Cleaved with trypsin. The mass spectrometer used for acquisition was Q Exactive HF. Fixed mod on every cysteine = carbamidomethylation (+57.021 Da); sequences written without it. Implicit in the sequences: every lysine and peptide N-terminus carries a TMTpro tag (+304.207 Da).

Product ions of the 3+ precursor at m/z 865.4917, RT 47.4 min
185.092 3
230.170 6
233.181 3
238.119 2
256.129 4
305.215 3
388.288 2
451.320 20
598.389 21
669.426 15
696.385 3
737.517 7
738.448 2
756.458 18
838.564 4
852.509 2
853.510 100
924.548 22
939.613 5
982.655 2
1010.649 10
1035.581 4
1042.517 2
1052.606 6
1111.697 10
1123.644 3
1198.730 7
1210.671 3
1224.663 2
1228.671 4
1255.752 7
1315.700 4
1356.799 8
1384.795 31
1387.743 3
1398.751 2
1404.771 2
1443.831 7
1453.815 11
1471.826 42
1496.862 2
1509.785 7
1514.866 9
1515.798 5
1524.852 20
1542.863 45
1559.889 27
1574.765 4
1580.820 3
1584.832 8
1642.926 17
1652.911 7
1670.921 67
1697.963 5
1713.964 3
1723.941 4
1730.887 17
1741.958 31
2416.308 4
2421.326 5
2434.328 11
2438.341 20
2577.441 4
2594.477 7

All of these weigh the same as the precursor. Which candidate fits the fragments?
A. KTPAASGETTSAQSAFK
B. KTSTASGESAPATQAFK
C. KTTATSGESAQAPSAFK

C.

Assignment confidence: 0.99
Peaks accounted for: 185.09 is int PS, 238.12 is int APS-H2O, 256.13 is int APS, 305.22 is intact tag, 451.32 is y1, 598.39 is y2, 669.43 is y3, 737.52 is b1, 738.45 is y4-H2O, 756.46 is y4, 838.56 is b2, 853.51 is y5, 924.55 is y6, 939.61 is b3, 982.66 is a4, 1010.65 is b4, 1035.58 is y7-NH3, 1052.61 is y7, 1111.70 is b5, 1123.64 is y8, 1198.73 is b6, 1210.67 is y9, 1255.75 is b7, 1356.80 is a8, 1384.80 is b8, 1443.83 is a9, 1453.82 is b9-H2O, 1471.83 is b9, 1514.87 is a10, 1524.85 is b10-H2O, 1542.86 is b10, 1584.83 is y13, 1642.93 is a11, 1652.91 is b11-H2O, 1670.92 is b11, 1713.96 is a12, 1723.94 is b12-H2O, 1741.96 is b12, 2594.48 is parent